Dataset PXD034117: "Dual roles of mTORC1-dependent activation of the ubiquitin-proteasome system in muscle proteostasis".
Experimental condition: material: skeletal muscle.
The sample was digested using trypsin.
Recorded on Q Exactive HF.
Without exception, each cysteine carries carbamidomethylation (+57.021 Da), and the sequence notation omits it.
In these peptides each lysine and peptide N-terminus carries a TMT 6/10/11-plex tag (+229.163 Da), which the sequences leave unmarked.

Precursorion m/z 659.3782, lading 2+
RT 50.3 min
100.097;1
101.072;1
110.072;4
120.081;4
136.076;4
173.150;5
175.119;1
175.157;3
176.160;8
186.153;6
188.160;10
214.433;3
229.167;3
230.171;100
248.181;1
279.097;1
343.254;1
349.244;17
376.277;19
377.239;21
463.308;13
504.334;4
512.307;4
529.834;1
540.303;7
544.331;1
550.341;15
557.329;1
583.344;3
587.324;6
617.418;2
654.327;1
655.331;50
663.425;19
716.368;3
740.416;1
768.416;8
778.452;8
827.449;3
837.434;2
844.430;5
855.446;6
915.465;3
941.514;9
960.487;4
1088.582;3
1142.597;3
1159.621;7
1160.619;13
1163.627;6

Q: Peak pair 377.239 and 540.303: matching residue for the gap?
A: The gap comes to 163.064. The residue that fits is tyrosine (Y), residue mass 163.063.

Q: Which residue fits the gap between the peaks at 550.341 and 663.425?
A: It works out to 113.084, which fits leucine or isoleucine (L/I) (residue mass 113.084).

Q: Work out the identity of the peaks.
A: 376.28: y1, 463.31: y2, 550.34: y3, 663.43: y4, 778.45: y5, 941.51: y6, 377.24: b1, 540.30: b2, 655.33: b3, 768.42: b4, 855.45: b5, 837.43: b5-H2O, 349.24: a1, 512.31: a2, 740.42: a4, 827.45: a5, 279.10: internal YD, 120.08: imm. F, 136.08: imm. Y, 230.17: tag ion

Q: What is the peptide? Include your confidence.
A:
1. FYDLSSK (prob. 0.99)
Further peaks fit a co-eluting peptide: IEDEQALGM[Oxidation]QLQK, 3+, precursor 659.70. Ions: 504.33: y2, 587.32: b3, 617.42: y3, 716.37: b4, 844.43: b5, 915.47: b6